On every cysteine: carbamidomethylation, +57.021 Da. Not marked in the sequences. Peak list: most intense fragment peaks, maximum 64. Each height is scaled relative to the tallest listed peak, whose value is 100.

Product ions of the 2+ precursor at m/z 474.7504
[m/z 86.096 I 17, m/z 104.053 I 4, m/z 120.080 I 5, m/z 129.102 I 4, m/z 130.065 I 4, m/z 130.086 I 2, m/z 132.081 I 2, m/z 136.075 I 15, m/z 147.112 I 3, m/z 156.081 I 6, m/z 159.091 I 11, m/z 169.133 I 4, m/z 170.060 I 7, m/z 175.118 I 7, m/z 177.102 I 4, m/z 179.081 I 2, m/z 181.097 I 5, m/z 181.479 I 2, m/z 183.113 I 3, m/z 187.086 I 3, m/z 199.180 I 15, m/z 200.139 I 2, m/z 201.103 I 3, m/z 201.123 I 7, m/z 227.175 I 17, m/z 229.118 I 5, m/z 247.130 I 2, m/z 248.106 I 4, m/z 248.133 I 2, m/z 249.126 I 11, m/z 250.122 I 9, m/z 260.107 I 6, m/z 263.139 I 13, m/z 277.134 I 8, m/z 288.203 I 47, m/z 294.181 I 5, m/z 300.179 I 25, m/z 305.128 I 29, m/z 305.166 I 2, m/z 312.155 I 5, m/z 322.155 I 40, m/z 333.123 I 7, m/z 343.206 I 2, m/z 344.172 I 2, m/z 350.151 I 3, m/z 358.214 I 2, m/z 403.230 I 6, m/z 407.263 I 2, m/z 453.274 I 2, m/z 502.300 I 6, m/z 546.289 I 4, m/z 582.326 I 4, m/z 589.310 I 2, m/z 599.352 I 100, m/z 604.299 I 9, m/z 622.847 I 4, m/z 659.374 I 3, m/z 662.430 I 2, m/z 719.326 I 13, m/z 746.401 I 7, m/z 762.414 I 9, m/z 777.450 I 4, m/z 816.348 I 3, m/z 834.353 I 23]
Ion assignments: 175.118 is y1 +R | 288.203 is y2 +L | 403.230 is y3 +D | 502.300 is y4 +V | 599.352 is y5 +P | 300.179 is y5^2 | 762.414 is y6 +Y | 350.151 is b2 +WY | 582.326 is y5-NH3 | 322.155 is a2 | 201.123 is int(DL-CO) | 229.118 is int(DL) | 312.155 is int(PVD) | 86.096 is immonium L/I | 136.075 is immonium Y | 159.091 is immonium W
Peptide call: WYPVDLR (0.99)
Formula: C46H65N11O11 | Matched intensity: 52% | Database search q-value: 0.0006 | From protein: Leucine--tRNA ligase, cytoplasmic (LARS1, Q9P2J5) | Position in protein: 665-671 | Organism: Homo sapiens | Measured neutral mass: 947.486 Da

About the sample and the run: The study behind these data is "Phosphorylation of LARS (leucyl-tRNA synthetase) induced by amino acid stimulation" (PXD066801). Source species: Homo sapiens. Conditions of this sample: strain: HEK293T; material: cells; genotype: overexpression of FLAG-tagged LARS; extract: anti-FLAG affinity purification, in-gel digest of LARS band. Cleaved with trypsin. Data acquired on Orbitrap Eclipse.